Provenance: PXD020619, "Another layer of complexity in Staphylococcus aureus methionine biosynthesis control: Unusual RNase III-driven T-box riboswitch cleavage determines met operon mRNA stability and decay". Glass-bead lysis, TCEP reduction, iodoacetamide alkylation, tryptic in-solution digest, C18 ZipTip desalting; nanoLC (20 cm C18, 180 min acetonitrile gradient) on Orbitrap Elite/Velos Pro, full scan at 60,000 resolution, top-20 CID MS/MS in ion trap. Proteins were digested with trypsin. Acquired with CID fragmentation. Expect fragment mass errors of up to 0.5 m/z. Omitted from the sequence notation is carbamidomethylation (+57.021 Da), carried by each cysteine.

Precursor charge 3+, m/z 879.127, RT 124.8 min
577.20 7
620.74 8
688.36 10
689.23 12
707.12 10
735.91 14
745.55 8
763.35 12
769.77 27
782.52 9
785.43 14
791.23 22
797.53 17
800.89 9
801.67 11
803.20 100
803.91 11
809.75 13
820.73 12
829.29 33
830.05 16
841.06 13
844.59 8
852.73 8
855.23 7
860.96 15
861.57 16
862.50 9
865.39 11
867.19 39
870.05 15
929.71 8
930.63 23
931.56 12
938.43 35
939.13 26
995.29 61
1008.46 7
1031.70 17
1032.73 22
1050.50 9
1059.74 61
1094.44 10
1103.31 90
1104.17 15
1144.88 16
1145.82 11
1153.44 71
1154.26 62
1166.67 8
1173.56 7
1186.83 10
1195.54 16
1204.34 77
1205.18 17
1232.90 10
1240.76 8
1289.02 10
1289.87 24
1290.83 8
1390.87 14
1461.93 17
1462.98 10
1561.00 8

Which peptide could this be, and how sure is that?
DLTTSEIEEQIK[Label:13C(6)15N(2)]SSK[Label:13C(6)15N(2)]EELFNLR[Label:13C(6)15N(4)] 0.99

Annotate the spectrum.
- 620.74: y10++
- 689.23: y11++ or b12-H2O++
- 745.55: y12++
- 785.43: b14++
- 803.20: y20+++
- 809.75: y13++
- 841.06: y21+++
- 844.59: b15-H2O++
- 930.63: y7
- 931.56: y7 13C
- 938.43: y15++
- 995.29: y16++
- 1059.74: y17++
- 1103.31: y18++
- 1153.44: y9 or y19++
- 1204.34: y20++
- 1240.76: y10

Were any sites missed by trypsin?
Missed cleavages: none.

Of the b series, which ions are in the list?
b14.

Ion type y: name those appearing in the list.
y7, y10, y12, y13, y15, y16, y17, y18, y20 and y21.